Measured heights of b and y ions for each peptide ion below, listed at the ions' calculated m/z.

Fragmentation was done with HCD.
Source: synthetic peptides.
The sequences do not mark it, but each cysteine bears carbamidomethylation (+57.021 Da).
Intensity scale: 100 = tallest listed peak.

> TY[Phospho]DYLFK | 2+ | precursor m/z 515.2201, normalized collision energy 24
[147.113, 59] (y1)
[294.181, 77] (y2)
[345.085, 60] (b2)
[407.265, 24] (y3)
[460.112, 45] (b3)
[570.329, 28] (y4)
[623.175, 47] (b4)
[685.356, 100] (y5)
[736.259, 33] (b5)
[883.327, 6] (b6)
[928.385, 72] (y6)

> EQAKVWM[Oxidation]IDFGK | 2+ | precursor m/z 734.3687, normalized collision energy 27
[147.113, 17] (y1)
[204.134, 42] (y2)
[258.108, 33] (b2)
[329.146, 21] (b3)
[351.203, 100] (y3)
[457.241, 12] (b4)
[466.230, 29] (y4)
[556.309, 42] (b5)
[570.299, 21] (y9(2+))
[579.314, 21] (y5)
[605.818, 38] (y10(2+))
[669.847, 17] (y11(2+))
[726.349, 46] (y6)
[742.388, 8] (b6)
[889.424, 4] (b7)
[912.428, 83] (y7)
[1002.508, 8] (b8)
[1011.497, 62] (y8)
[1117.535, 33] (b9)
[1139.592, 25] (y9)
[1210.629, 33] (y10)
[1264.603, 8] (b10)
[1321.625, 4] (b11)

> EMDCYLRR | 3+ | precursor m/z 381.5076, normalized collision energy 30
[166.114, 1] (y2(2+))
[175.119, 18] (y1)
[222.656, 5] (y3(2+))
[304.187, 15] (y4(2+))
[384.203, 73] (y5(2+))
[441.716, 100] (y6(2+))
[444.304, 1] (y3)
[507.236, 13] (y7(2+))
[607.367, 2] (y4)

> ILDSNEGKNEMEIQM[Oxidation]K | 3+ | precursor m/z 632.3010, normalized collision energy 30
[147.113, 62] (y1)
[227.175, 96] (b2)
[294.148, 73] (y2)
[342.202, 22] (b3)
[422.207, 54] (y3)
[535.291, 79] (y4)
[664.333, 71] (y5)
[777.350, 39] (y13(2+))
[795.374, 77] (y6)
[834.864, 100] (y14(2+))
[891.406, 51] (y15(2+))
[924.417, 50] (y7)
[1038.459, 67] (y8)